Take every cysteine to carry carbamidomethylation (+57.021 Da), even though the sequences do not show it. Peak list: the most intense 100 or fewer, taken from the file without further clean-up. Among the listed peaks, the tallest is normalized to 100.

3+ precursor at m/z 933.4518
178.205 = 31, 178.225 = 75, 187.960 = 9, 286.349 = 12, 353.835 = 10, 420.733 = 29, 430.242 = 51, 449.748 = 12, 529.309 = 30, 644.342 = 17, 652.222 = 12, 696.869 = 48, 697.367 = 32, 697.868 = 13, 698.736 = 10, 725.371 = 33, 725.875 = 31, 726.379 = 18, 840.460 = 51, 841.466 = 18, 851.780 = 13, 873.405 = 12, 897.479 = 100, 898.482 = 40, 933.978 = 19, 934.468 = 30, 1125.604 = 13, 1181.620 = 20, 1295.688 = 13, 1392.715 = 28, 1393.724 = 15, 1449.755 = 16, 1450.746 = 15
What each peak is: y4 = 430.242, y5 = 529.309, y6 = 644.342, y8 = 840.460, y8^2 = 420.733, y9 = 897.479, y13 = 1181.620, y15 = 1295.688, y16 = 1392.715, y16^2 = 696.869, y17 = 1449.755, y17^2 = 725.371, y16^2 M+1 = 697.367, y16^2 M+2 = 697.868, y17^2 M+1 = 725.875, y17^2 M+2 = 726.379, y8 M+1 = 841.466, y9 M+1 = 898.482, y16 M+1 = 1393.724, y17 M+1 = 1450.746
Call: [+42.0106]-MEEK[+114.0429]YGGDVLAGPGGGGGLGPVDVPSAR - probable, 90%
Formula: C119H188N34O42S; Calculated mass: 2797.3341 Da; Intensity explained: 70%; Bond coverage: 9 of 27; Protein: Proton-coupled zinc antiporter SLC30A5 (SLC30A5, Q8TAD4); Organism: Homo sapiens

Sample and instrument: Species of origin: Homo sapiens. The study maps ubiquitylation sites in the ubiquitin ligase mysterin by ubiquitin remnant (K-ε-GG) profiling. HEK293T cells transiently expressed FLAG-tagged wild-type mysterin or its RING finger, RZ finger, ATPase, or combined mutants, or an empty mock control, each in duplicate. Recorded for this sample: strain: HEK293T; material: cells; genotype: mysterin wild type overexpression; extract: K-ε-GG ubiquitin remnant peptide enrichment. The enzyme used for digestion was trypsin. Acquisition details: instrument Orbitrap Fusion Lumos, fragmentation HCD.